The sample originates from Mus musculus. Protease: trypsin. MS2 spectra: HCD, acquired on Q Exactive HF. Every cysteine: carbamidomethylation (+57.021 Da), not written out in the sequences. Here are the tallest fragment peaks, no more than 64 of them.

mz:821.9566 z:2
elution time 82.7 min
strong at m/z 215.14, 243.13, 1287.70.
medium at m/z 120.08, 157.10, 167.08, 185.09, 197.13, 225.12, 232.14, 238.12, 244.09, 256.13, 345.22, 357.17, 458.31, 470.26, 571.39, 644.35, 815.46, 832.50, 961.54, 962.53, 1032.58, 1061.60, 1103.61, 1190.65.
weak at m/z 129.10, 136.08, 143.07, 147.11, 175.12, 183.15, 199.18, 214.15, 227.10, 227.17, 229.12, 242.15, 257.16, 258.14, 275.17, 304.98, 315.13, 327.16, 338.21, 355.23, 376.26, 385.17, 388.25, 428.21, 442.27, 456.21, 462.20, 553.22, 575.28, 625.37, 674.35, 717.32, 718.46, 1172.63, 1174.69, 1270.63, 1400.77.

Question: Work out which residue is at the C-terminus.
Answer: That is arginine (R).

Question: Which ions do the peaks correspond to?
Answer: y1 +R 175.12, y2 +G 232.14, y3 +L 345.22, y4 +I 458.31, y5 +L 571.39, y6 +F 718.46, y7 +N 832.50, y8 +E 961.54, y9 +A 1032.58, y10 +A 1103.61, y11 +S 1190.65, y12 +P 1287.70, y12²⁺ 644.35, b2 +EL 243.13, y11-H2O 1172.63, b2-H2O 225.12, b3-H2O 338.21, a2 215.14, internal-PS-CO 157.10, internal-PS-H2O 167.08, internal-PS 185.09, internal-LL-CO 199.18, internal-LL 227.17, internal-PSA-H2O 238.12, internal-EN 244.09, internal-PSA 256.13, internal-AEN 315.13, internal-PSAA 327.16, internal-PSAAE 456.21, internal-AENF 462.20, imm F 120.08

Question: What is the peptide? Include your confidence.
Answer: ELLPSAAENFLILGR [almost certain]

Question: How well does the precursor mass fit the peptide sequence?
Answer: -6.3 ppm, based on a calculated m/z of 821.9618.

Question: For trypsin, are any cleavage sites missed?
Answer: None were missed.